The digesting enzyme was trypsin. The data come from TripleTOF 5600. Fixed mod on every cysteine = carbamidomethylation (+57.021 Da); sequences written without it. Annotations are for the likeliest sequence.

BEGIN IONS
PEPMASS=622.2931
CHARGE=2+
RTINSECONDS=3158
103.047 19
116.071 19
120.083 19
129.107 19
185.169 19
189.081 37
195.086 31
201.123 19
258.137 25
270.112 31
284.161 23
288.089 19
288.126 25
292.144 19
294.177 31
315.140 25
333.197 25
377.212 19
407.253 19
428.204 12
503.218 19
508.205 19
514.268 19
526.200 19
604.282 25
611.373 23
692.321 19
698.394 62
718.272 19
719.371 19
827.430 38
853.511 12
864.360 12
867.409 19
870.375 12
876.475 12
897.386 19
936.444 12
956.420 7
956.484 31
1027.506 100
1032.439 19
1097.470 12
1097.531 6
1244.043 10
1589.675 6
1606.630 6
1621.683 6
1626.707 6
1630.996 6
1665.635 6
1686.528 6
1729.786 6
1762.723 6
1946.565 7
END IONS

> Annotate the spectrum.
294.177 -> y2, 698.394 -> y6, 827.430 -> y7, 956.484 -> y8, 1027.506 -> y9, 514.268 -> y9²⁺, 1097.470 -> b10, 270.112 -> b3-H2O, 120.083 -> imm(F)

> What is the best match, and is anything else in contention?
DTAEESGFLFK
Assignment confidence: confident, 98%
Lower-ranked matches: none in contention

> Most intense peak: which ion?
The annotation at m/z 1027.506 is y9, which stands for the last 9 residues (AEESGFLFK), charge 1+.

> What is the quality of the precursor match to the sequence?
Calculation gives m/z 622.2957, hence an error of -4.2 ppm.